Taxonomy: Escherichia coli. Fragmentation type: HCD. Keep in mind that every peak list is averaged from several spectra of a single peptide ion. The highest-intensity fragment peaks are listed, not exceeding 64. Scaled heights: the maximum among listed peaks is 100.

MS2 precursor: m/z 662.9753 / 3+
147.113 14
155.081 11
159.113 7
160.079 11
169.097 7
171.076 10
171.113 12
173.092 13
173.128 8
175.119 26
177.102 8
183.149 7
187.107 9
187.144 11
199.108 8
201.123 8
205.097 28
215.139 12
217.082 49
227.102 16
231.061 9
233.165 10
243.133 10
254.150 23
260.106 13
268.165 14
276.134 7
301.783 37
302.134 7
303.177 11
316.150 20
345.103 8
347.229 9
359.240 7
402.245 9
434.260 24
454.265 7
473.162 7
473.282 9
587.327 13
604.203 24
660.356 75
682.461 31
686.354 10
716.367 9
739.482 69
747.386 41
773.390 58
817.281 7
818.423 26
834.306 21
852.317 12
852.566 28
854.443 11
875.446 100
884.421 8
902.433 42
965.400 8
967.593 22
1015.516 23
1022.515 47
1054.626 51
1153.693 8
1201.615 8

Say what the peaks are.
ion	m/z
y1	147.11
b2	260.11
internal-FGA	276.13
internal-DND	345.10
y3	347.23
y4	434.26
internal-QDND	473.16
b5	604.20
y6	660.36
y7	747.39
y8	818.42
b7-18	834.31
b7	852.32
y9	875.45
b8	965.40
y10	1022.52

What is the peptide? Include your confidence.
MQDNDFTLFGASPESSLK, probability 99%

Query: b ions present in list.
b2, b5, b7 and b8.

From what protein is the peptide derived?
Anthranilate synthase component 1 (trpE, P00895), residues 296 to 313.

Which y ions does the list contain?
y1, y3, y4, y6, y7, y8, y9 and y10.